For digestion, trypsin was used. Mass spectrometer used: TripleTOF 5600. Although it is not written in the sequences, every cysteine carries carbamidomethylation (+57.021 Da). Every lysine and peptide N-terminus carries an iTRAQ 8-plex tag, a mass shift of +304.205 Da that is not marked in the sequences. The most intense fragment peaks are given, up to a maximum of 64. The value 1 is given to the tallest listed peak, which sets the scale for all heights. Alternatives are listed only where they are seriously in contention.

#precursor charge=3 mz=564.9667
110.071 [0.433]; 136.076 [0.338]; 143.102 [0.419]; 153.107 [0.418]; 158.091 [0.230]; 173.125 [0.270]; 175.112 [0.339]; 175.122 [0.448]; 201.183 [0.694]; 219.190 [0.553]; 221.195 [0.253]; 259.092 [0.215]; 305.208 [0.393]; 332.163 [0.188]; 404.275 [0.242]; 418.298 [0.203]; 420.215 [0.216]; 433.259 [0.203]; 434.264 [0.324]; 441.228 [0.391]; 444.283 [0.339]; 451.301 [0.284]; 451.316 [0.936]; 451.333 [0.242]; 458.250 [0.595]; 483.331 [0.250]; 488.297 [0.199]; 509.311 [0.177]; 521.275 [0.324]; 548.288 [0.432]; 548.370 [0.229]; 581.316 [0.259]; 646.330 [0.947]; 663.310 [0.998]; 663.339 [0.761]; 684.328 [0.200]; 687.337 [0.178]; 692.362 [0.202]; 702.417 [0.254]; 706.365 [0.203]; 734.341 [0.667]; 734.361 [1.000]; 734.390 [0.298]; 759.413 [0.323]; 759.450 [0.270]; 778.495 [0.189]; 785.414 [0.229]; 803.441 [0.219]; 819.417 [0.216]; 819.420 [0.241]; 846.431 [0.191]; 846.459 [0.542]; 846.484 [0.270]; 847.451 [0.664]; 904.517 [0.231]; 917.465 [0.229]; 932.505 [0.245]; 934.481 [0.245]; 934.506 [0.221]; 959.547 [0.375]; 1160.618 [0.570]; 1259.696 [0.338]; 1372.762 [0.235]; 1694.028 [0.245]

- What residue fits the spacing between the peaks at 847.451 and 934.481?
  The peaks are 87.030 apart, matching serine (S) with residue mass 87.032.

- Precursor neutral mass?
  1691.878 Da. Working: subtract the proton mass 1.00728 from the m/z, then multiply by 3.

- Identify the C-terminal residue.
  Arginine (R).

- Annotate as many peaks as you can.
  m/z 175.122: y1
m/z 458.250: y3
m/z 646.330: y5
m/z 759.413: y6
m/z 846.459: y7
m/z 959.547: y8
m/z 548.288: b2
m/z 734.361: b4
m/z 847.451: b5
m/z 934.481: b6
m/z 158.091: y1-NH3
m/z 441.228: y3-NH3
m/z 917.465: b6-NH3
m/z 706.365: a4

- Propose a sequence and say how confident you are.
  {"QDDALSLSTPWR": 0.99}

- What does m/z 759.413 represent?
  The ion observed at m/z 759.413 is y6. It represents the last 6 residues (LSTPWR), charge 1+.